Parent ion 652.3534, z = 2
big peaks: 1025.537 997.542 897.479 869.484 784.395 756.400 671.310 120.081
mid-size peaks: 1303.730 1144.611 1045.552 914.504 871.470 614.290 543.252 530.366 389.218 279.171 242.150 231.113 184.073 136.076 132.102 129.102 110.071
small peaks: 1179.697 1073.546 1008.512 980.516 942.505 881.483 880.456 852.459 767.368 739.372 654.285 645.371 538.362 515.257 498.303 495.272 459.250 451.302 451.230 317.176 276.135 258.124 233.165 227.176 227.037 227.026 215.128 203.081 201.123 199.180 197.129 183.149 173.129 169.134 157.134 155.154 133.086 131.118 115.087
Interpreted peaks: 132.102 [y1+]; 279.171 [y2+]; 543.252 [b4+]; 614.290 [b5+]; 671.310 [b6+]; 784.395 [b7+]; 897.479 [b8+]; 1025.537 [b9+]; 389.218 [y3-H2O+]; 654.285 [b6-NH3+]; 767.368 [b7-NH3+]; 880.456 [b8-NH3+]; 1008.512 [b9-NH3+]; 515.257 [a4+]; 756.400 [a7+]; 869.484 [a8+]; 997.542 [a9+]; 199.180 [int(LL-CO)]; 227.176 [int(LL)]; 242.150 [int(LQ)]; 276.135 [int(QF)]; 120.081 [imm(F)]
Peptide call: REQEAGLLQFL 0.99
Modified residues: none; Chemical formula: C58H94N16O18; Calculated monoisotopic mass: 1302.6932 Da; Share of listed intensity explained: 73%; Backbone bonds with an ion: 7 of 10; From protein: Hsp70-binding protein 1 (HSPBP1, Q9NZL4); Protein's organism: Homo sapiens; Residues the ladder does not order: R1-E4

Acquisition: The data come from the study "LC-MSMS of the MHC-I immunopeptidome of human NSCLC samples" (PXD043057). The analysed material came from Homo sapiens. Proteogenomic study of the MHC class I immunopeptidome of primary non-small cell lung cancer tumors, using sample-specific RNA-seq databases to identify MHC I-associated peptides and classify them as mutated or unmutated tumor antigens. All runs are tumor samples from individual patients, some injected twice, with no treatment or control groups. Recorded for this sample: material: lung tumor tissue; clinical group: non-small cell lung carcinoma; extract: MHC class I immunoprecipitation (W6/32), eluted peptides. No protease was used to prepare these peptides. Instrument: orbitrap.